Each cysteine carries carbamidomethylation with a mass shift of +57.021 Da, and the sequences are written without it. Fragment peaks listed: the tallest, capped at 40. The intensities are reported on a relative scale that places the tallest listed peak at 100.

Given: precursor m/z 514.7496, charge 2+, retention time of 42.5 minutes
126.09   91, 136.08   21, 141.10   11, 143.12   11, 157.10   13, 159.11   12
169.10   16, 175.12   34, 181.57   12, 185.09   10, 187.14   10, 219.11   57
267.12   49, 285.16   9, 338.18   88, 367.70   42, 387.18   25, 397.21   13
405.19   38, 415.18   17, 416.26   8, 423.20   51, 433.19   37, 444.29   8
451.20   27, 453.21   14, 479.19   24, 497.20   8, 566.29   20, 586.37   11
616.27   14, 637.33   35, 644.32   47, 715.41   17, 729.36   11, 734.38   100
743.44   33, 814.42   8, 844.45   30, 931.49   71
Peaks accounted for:
* 175.12 = y1
* 338.18 = y2
* 453.21 = y3
* 566.29 = y4
* 637.33 = y5
* 734.38 = y6
* 367.70 = y6^2
* 267.12 = a2
* 397.21 = int PAID
* 136.08 = imm Y
Likeliest peptide: YMPAIDYR - very strong, 99%
Theoretical neutral mass: 1027.4797 Da | Mass error: +4.8 ppm | Intensity explained: 36% | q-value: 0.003 | Neutral mass: 1027.485 Da | Order taken from the database: Y1-M2

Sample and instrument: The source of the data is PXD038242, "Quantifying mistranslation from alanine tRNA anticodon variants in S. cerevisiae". Sample: Saccharomyces cerevisiae. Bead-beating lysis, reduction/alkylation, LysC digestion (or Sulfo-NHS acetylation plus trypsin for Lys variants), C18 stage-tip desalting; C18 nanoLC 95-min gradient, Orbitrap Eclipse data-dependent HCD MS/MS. Experimental condition: material: cells; medium: medium lacking leucine and uracil. Proteolysis: trypsin. How were the spectra acquired? On Orbitrap Eclipse, using HCD.